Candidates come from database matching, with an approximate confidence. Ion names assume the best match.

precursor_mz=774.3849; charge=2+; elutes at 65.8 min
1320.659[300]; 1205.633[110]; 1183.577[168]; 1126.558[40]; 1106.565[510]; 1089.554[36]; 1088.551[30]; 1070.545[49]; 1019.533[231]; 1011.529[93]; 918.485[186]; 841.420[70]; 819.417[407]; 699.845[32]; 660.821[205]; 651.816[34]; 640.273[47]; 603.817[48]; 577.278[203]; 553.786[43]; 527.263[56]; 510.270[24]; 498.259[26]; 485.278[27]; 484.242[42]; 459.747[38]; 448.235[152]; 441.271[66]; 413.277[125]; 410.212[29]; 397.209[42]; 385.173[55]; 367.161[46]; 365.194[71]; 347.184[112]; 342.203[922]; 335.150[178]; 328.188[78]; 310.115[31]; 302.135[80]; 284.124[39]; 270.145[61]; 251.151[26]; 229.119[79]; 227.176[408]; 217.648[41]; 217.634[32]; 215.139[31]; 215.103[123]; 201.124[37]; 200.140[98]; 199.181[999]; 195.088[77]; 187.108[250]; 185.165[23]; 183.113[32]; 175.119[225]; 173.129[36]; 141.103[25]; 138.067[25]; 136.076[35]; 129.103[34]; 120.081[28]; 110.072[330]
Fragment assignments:
m/z 175.119: y1 +R
m/z 841.420: y6
m/z 1011.529: y8 +GI
m/z 1126.558: y9 +D
m/z 1183.577: y10 +G
m/z 660.821: y11²⁺ +H
m/z 365.194: b3 +NLH
m/z 640.273: y4-NH3
m/z 651.816: y11-H2O²⁺
m/z 347.184: b3-H2O
m/z 200.140: a2
m/z 310.115: internal-HGD
m/z 110.072: imm. H
m/z 136.076: imm. Y
Interpretation: NLHGDGIALW[+31.9898]YTR, 85%; else another sequence or form, 15%
Elemental formula: C69H102N20O21
Error: +1.6 ppm
Explained intensity: 19%
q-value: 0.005
Organism: Homo sapiens
Order taken from the database: N1-L2, G6-I7, A8-T12

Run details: The material is from Homo sapiens. Experimental condition: strain: U2OS; material: cells; treatment: MG132 (proteasome inhibitor); dose: 10 µM; time: 4 h; medium: DMEM with 10% fetal bovine serum; extract: diGly (K-ε-GG) antibody enrichment; fraction: pool P2. Protein digestion was performed with trypsin. Acquisition: HCD on Q Exactive.